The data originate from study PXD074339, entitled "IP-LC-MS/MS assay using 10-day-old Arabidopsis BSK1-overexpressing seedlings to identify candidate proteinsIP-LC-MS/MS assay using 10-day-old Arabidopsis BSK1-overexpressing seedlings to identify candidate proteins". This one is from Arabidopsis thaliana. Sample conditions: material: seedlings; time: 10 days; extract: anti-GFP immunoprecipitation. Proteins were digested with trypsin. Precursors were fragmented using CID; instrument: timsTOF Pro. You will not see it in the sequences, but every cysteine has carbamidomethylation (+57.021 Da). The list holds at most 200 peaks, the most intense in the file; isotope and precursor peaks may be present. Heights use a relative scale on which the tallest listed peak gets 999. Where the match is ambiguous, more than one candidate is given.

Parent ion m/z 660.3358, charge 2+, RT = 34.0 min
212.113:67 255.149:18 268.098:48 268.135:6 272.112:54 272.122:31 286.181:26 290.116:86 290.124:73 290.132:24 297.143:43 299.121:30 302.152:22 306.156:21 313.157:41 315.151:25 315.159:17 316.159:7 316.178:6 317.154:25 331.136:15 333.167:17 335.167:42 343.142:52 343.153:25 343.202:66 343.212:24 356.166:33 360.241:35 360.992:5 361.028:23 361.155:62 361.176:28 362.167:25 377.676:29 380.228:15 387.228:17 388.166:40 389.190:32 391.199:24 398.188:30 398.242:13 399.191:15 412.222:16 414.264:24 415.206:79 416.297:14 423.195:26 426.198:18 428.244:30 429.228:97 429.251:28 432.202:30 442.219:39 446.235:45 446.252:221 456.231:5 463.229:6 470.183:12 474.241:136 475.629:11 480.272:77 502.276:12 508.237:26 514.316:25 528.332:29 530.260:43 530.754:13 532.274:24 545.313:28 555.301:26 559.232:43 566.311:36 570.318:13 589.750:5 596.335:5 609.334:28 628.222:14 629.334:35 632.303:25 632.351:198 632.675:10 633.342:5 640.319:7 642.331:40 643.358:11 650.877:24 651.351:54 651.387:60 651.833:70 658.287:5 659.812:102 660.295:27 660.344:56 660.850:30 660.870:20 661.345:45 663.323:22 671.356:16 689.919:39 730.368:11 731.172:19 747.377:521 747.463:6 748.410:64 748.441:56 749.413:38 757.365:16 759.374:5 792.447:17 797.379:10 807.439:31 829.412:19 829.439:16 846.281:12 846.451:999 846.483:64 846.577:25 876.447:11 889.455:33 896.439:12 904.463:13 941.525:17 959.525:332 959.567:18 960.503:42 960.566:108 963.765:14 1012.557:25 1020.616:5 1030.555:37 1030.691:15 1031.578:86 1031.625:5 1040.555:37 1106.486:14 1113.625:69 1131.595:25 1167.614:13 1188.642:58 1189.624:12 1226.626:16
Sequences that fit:
1) MGTAIVDSIQER, almost certain
Formula: C54H94N16O20S
Precursor mass error: +1.5 ppm
Share of listed intensity explained: 48%
Protein match: Choline-phosphate cytidylyltransferase 1 (CCT1, Q9ZV56)
Residues: 257-268
Observed mass: 1318.657 Da
Order not shown by the fragments: I9-R12
Ions assigned: 545.31 (y4), 632.35 (y5), 747.38 (y6), 846.45 (y7), 959.53 (y8), 480.27 (y8(2+)), 1030.56 (y9), 1131.60 (y10), 566.31 (y10(2+)), 1188.64 (y11), 290.12 (b3), 361.16 (b4), 474.24 (b5), 829.41 (y7-17), 415.21 (y7-17(2+)), 941.53 (y8-18), 1012.56 (y9-18), 272.11 (b3-18), 343.14 (b4-18), 456.23 (b5-18), 555.30 (b6-18), 757.37 (b8-18), 651.83 (parent-17(2+)), 660.34 (parent(2+)), 286.18 (int(TAI)), 343.20 (int(GTAI)), 660.85 (parent(2+)+i)